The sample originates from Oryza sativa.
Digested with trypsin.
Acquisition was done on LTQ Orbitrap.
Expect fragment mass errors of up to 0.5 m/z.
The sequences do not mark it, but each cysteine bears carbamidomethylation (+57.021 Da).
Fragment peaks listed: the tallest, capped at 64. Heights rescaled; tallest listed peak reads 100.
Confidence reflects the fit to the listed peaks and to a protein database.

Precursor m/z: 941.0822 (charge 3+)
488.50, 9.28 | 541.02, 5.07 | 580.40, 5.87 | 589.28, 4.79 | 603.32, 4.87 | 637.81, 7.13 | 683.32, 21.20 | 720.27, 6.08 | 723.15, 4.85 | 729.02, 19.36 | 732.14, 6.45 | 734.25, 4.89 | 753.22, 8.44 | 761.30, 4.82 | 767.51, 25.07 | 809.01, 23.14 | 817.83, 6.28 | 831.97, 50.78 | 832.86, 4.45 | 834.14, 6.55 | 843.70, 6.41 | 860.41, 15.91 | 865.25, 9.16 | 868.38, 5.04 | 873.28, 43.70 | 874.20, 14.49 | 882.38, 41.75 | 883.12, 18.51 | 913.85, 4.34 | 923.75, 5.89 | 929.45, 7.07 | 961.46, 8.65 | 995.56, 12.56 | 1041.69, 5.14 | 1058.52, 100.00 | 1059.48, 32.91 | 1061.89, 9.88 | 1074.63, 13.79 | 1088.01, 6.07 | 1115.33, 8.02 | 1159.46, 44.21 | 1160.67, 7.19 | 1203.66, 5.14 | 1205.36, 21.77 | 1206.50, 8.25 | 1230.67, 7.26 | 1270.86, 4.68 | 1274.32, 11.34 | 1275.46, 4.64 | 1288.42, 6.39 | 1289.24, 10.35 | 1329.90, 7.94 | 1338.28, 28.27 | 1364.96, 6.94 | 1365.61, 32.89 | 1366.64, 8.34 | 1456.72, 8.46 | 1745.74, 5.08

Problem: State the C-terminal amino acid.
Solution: K = lysine.

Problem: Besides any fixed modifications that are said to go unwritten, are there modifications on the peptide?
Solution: Yes, specifically cyclisation to pyroglutamate on the N-terminus.

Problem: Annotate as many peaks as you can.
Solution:
961.46: y9
1058.52: y10
1159.46: y11
580.40: y11(2+)
1456.72: y14
729.02: y14(2+)
809.01: y15(2+)
1061.89: y19(2+)
1230.67: y22(2+)
1074.63: b9
1205.36: b10
603.32: b10(2+)
1365.61: b11
488.50: b12(3+)
767.51: b13(2+)
831.97: b14(2+)
882.38: b15(2+)
995.56: b17(2+)
1088.01: b19(2+)
1203.66: b21(2+)
1338.28: b24(2+)
868.38: b7-H2O
1745.74: b15-H2O
873.28: b15-H2O(2+)
1059.48: y10 M+1
1206.50: b10 M+1
1366.64: b11 M+1

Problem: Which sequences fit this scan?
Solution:
1) [Gln->pyro-Glu]-QLHNSHWGMMCPAETPEGQACGLVK (confident)

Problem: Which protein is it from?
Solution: DNA-directed RNA polymerase subunit beta (LOC_Os03g44484, Q10G20), residues 537 to 561; number of other genes with the same peptide: 1.

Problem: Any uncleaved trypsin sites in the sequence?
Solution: No site was missed.

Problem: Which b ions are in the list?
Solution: b9, b10, b11, b12, b13, b14, b15, b17, b19, b21 and b24.

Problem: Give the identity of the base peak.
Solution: The peak at m/z 1058.52 is assigned to y10, which represents the last 10 residues (PEGQACGLVK), charge 1+.